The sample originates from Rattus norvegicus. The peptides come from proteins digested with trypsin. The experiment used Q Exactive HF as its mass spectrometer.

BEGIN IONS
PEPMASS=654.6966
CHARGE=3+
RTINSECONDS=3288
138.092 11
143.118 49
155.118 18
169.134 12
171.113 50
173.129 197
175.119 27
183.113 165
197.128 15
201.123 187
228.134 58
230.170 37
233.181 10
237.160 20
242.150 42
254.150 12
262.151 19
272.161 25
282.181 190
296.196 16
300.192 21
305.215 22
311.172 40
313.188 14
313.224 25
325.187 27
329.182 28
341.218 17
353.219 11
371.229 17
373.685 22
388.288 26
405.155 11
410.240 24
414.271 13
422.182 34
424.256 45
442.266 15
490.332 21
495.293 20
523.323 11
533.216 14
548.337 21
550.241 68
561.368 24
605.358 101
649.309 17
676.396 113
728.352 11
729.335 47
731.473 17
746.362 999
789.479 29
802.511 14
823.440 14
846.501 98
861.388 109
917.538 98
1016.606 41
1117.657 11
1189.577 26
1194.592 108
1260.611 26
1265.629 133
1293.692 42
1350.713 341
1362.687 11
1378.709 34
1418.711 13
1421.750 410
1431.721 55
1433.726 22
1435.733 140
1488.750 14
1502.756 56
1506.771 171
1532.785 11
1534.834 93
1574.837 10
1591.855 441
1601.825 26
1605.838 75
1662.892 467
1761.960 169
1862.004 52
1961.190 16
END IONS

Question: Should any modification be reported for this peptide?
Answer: Yes, as follows: a TMTpro tag on K9 and carbamidomethylation on C14.

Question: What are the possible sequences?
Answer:
#1 VTVAGLAGK[+304.2071]DPVQC[+57.0215]SR 0.99

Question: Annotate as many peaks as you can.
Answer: y(6) 746.362 | y(13) 1662.892 | y(12) 1591.855 | y(10) 1421.750 | y(9) 1350.713 | a(2) 173.129 | b(3)-H2O 282.181 | b(2) 201.123 | y(14) 1761.960 | b(2)-H2O 183.113 | AGK[+304.2071]D internal 676.396 | y(7) 861.388 | GK[+304.2071]D internal 605.358 | y(11) 1534.834 | y(4) 550.241 | VQ internal 228.134 | VA internal 171.113 | VA-CO internal 143.118 | y(6)-NH3 729.335 | AGL internal 242.150 | y(8) 1293.692 | y(3) 422.182 | TVAG internal 329.182 | y(1) 175.119 | PVQ internal 325.187 | TVA internal 272.161 | AGK[+304.2071] internal 561.368 | b(5)-H2O 410.240 | y(6) 2+ 373.685 | tag ion 305.215 | K[+304.2071]D internal 548.337 | b(3) 300.192 | GK[+304.2071] internal 490.332 | y(2) 262.151 | y(5) 649.309 | b(4) 371.229 | VAGL internal 341.218 | PV internal 197.128 | AGLA internal 313.188 | y(13)-NH3 2+ 823.440 | y(4)-NH3 533.216 | TVA-H2O internal 254.150 | PV-CO internal 169.134 | y(6)-H2O 728.352 | b(6)-H2O 523.323 | y(3)-NH3 405.155 | b(4)-H2O 353.219 | y(12)-NH3 1574.837

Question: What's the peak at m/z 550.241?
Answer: m/z: 550.241 | Ion: y(4) | Description: the last 4 residues (QCSR), charge 1+